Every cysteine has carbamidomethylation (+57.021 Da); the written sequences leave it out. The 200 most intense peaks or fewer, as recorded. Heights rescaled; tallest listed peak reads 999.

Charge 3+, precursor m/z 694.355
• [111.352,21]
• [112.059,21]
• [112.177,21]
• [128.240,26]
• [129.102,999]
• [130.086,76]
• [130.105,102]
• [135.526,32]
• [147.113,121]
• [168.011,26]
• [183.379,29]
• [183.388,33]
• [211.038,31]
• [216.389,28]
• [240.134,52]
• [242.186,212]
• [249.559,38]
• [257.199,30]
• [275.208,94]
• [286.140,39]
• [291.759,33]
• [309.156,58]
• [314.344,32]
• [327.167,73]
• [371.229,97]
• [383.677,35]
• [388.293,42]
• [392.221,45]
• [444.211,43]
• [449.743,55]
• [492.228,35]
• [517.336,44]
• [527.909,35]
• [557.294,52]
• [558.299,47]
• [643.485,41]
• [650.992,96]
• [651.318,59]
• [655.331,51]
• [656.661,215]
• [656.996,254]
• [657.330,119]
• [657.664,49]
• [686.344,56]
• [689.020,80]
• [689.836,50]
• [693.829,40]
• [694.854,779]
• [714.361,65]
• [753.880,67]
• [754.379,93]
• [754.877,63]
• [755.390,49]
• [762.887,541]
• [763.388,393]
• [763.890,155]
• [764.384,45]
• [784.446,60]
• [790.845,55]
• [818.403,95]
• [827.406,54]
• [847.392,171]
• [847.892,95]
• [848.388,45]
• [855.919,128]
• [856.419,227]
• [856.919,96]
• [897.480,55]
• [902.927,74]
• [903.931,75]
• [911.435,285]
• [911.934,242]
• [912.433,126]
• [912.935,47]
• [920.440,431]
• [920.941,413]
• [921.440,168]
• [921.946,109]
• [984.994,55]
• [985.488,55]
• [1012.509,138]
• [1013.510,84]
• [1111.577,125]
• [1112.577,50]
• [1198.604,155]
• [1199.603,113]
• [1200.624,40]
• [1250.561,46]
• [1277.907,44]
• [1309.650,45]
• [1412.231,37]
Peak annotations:
* 147.11 = y1
* 275.21 = y2
* 388.29 = y3
* 517.34 = y4
* 392.22 = y6²⁺
* 897.48 = y7
* 1012.51 = y8
* 1111.58 = y9
* 1198.60 = y10
* 714.36 = y12²⁺
* 762.89 = y13²⁺
* 827.41 = y14²⁺
* 855.92 = y15²⁺
* 920.44 = y16²⁺
* 656.66 = y17³⁺
* 242.19 = b2
* 371.23 = b3
* 557.29 = b5
* 847.39 = b15²⁺
* 903.93 = b16²⁺
* 129.10 = y1-H2O
* 130.09 = y1-NH3
* 257.20 = y2-H2O
* 1309.65 = y11-NH3
* 753.88 = y13-H2O²⁺
* 754.38 = y13-NH3²⁺
* 818.40 = y14-H2O²⁺
* 911.44 = y16-H2O²⁺
* 309.16 = int PTQ-H2O
* 327.17 = int PTQ
* 444.21 = int KEGE
* 130.11 = y1-H2O 13C
* 657.00 = y17³⁺ 13C
* 657.33 = y17³⁺ 13C2
* 657.66 = y17³⁺ 13C3
* 754.88 = y13-NH3²⁺ 13C
* 763.39 = y13²⁺ 13C
* 763.89 = y13²⁺ 13C2
* 847.89 = b15²⁺ 13C
* 848.39 = b15²⁺ 13C2
* 856.42 = y15²⁺ 13C
* 856.92 = y15²⁺ 13C2
* 911.93 = y16-H2O²⁺ 13C
* 912.43 = y16-H2O²⁺ 13C2
* 912.94 = y16-H2O²⁺ 13C3
* 920.94 = y16²⁺ 13C
* 921.44 = y16²⁺ 13C2
* 921.95 = y16²⁺ 13C3
* 1013.51 = y8 13C
* 1112.58 = y9 13C
* 1199.60 = y10 13C
Candidate: IKEGEPTQSVDNHEEIKK - almost certain, 99%
Mods: none | Explained intensity: 76% | Cleavages seen: 15 of 17 | Protein: Pyrophosphate--fructose 6-phosphate 1-phosphotransferase (pfp, A0A2M8TLD3) | Position in protein: 27-44 | Protein's organism: Prevotella intermedia | Precursor neutral mass: 2080.043 Da | Order taken from the database: T7-Q8, H13-E14

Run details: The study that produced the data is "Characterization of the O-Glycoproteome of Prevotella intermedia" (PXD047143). This sample is of Prevotella intermedia ATCC 25611 = DSM 20706 origin. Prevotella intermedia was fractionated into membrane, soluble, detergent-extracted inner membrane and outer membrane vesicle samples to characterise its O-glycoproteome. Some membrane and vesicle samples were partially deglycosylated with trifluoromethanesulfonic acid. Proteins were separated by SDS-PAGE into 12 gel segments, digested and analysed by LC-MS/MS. Sample conditions: strain: ATCC 25611. The proteins had been digested by trypsin. The instrument used was Orbitrap Fusion Lumos.